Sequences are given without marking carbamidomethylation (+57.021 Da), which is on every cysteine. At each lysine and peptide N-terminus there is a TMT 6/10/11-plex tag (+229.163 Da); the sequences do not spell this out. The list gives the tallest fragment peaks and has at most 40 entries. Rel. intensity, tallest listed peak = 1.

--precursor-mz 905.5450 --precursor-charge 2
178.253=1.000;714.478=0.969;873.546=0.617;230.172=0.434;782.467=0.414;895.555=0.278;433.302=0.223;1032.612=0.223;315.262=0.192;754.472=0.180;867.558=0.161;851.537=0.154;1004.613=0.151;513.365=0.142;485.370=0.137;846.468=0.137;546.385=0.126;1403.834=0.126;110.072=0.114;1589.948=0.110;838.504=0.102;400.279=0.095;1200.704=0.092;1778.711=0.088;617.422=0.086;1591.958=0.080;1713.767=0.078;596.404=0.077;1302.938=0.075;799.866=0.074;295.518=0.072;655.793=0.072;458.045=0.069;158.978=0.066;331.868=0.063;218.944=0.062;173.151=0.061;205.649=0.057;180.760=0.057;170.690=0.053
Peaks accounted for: 110.072 immonium H; 230.172 tag ion; 315.262 a1+; 400.279 b2+; 433.302 y2+; 485.370 a3+; 513.365 b3+; 546.385 y3+; 596.404 b4-CH4SO+; 617.422 y4+; 714.478 y5+; 782.467 b6-CH4SO+; 846.468 b6+; 851.537 y6+; 873.546 precursor-CH4SO++; 895.555 b7-CH4SO+; 1032.612 b8-CH4SO+; 1200.704 b10-CH4SO+; 1403.834 y12-CH4SO+
Suggested sequence: IGLM[Oxidation]GEIHPALGK 99%
Modified residues: oxidation on M4
Molecular formula: C76[13C]8H142N18[15N]2O21S
Calculated monoisotopic mass: 1809.0588 Da
Error: +9.2 ppm
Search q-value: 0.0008
From protein: Phenylalanine--tRNA ligase beta subunit (pheT, B8G0L9)
Measured neutral mass: 1809.075 Da
Order not shown by the fragments: I1-G2, M4-E6, G12-K13

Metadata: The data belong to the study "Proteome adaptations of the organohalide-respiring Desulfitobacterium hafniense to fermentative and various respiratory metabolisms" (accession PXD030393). The sample was prepared from Desulfitobacterium hafniense DCB-2. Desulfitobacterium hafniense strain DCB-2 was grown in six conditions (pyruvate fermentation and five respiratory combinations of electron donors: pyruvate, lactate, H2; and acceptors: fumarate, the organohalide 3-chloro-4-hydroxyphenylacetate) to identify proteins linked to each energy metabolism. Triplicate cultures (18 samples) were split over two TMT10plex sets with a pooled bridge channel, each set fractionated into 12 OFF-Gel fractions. Sample details: strain: DCB-2; material: cells; extract: OFF-Gel peptide fraction; fraction: 09. Proteins were digested with trypsin. The fragmentation method was HCD, and the measurements were made on Orbitrap Fusion Lumos.